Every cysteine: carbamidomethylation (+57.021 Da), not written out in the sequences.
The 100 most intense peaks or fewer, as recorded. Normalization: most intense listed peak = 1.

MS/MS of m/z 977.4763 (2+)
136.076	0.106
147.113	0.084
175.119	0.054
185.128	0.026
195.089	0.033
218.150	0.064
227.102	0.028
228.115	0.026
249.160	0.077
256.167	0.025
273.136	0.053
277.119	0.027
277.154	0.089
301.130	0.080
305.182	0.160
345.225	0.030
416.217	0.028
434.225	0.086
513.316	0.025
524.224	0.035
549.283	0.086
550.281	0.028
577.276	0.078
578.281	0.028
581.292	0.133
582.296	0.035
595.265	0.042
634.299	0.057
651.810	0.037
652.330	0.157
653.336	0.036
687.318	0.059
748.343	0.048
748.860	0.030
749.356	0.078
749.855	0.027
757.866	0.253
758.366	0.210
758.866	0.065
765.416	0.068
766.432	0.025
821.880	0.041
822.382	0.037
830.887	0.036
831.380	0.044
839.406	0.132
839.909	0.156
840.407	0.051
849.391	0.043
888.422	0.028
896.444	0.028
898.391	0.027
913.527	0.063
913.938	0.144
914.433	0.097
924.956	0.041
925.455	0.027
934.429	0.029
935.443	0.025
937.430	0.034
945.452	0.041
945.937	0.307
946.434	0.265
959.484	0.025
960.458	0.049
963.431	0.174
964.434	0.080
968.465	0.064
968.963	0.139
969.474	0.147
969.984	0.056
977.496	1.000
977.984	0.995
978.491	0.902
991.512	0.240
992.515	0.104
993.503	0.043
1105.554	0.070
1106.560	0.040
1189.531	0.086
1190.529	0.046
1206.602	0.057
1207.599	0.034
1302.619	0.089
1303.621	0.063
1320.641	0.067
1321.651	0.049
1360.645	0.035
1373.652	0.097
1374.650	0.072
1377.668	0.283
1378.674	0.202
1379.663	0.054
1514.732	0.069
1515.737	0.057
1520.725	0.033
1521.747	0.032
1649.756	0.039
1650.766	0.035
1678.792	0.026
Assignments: 147.113 y1, 218.150 y2, 305.182 y3, 434.225 y4, 581.292 y5, 652.330 y6, 765.416 y7, 991.512 y9, 1105.554 y10, 1206.602 y11, 1320.641 y12, 1377.668 y13, 1514.732 y14, 757.866 y14^2+, 839.406 y15^2+, 277.154 b2, 577.276 b4, 634.299 b5, 748.343 b6, 849.391 b7, 963.431 b8, 1189.531 b10, 595.265 b10^2+, 1302.619 b11, 651.810 b11^2+, 1373.652 b12, 1520.725 b13, 1649.756 b14, 416.217 y4-18, 1360.645 y13-17, 748.860 y14-18^2+, 749.356 y14-17^2+, 830.887 y15-17^2+, 831.380 b7-18, 249.160 a2, 549.283 a4, 935.443 a8, 968.465 prec-18^2+, 968.963 prec-17^2+, 185.128 int(LA), 195.089 int(HG), 227.102 int(PE), 273.136 int(YH-28), 277.119 int(FE), 301.130 int(YH), 136.076 immonium Y, 550.281 a4 iso1, 578.281 b4 iso1, 582.296 y5 iso1, 653.336 y6 iso1, 749.855 y14-17^2+ iso1, 758.366 y14^2+ iso1, 758.866 y14^2+ iso2, 839.909 y15^2+ iso1, 840.407 y15^2+ iso2, 964.434 b8 iso1, 992.515 y9 iso1, 1106.560 y10 iso1, 1190.529 b10 iso1, 1207.599 y11 iso1, 1303.621 b11 iso1, 1321.651 y12 iso1, 1374.650 b12 iso1, 1378.674 y13 iso1, 1515.737 y14 iso1, 1650.766 b14 iso1
Best candidate: YLYHGNTNPELAFESAK
Conf.: very high, 99%
Mods: none | Calculated monoisotopic mass: 1952.9268 Da | Intensity explained: 52% | Bond coverage: 14 of 16 | Protein: Nuclear pore complex protein Nup205 (NUP205, Q92621) | Position in protein: 902-918 | Species: Homo sapiens | Neutral mass: 1952.938 Da | Residues the ladder does not order: Y1-L2, P9-E10

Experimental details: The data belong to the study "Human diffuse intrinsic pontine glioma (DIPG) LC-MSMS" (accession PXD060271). Biological source: Homo sapiens. The sample: material: cells; extract: anti-Flag immunoprecipitation. Cleavage enzyme: trypsin. Spectra were recorded on Q Exactive HF using HCD fragmentation.